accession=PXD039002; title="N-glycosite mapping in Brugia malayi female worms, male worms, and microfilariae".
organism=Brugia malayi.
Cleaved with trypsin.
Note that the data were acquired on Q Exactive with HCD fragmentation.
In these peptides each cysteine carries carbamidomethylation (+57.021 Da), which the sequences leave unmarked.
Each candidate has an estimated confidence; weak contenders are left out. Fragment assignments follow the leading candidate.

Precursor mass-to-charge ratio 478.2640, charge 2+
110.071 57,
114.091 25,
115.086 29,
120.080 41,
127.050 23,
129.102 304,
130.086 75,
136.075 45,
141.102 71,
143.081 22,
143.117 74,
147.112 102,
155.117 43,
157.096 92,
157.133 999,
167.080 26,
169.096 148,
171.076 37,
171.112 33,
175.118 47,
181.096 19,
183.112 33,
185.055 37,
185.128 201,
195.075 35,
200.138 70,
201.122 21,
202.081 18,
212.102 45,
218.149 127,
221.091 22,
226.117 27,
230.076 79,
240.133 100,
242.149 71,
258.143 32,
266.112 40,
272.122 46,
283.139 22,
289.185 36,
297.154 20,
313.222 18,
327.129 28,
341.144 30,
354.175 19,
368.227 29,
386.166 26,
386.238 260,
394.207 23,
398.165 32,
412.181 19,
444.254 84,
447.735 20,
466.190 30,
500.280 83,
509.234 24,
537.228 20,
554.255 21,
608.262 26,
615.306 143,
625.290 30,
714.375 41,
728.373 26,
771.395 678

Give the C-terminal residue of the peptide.
K (lysine).

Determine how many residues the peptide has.
Number of residues: 10.

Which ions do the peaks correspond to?
- 147.112: y(1)
- 218.149: y(2)
- 289.185: y(3)
- 386.238: y(4)
- 500.280: y(5)
- 615.306: y(6)
- 714.375: y(7)
- 771.395: y(8)
- 185.128: b(2)
- 242.149: b(3)
- 129.102: y(1)-H2O
- 130.086: y(1)-NH3
- 200.138: y(2)-H2O
- 201.122: y(2)-NH3
- 368.227: y(4)-H2O
- 157.133: a(2)
- 115.086: int AA-CO
- 141.102: int PA-CO
- 143.081: int AA
- 143.117: int IG-CO
- 157.096: int GV
- 169.096: int PA
- 171.112: int IG
- 202.081: int DN-CO
- 212.102: int NP
- 230.076: int DN
- 240.133: int PAA
- 272.122: int GVD
- 283.139: int NPA
- 327.129: int DNP
- 354.175: int NPAA
- 386.166: int GVDN
- 398.165: int DNPA

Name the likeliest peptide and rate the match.
* AIGVDNPAAK (secure, 99%)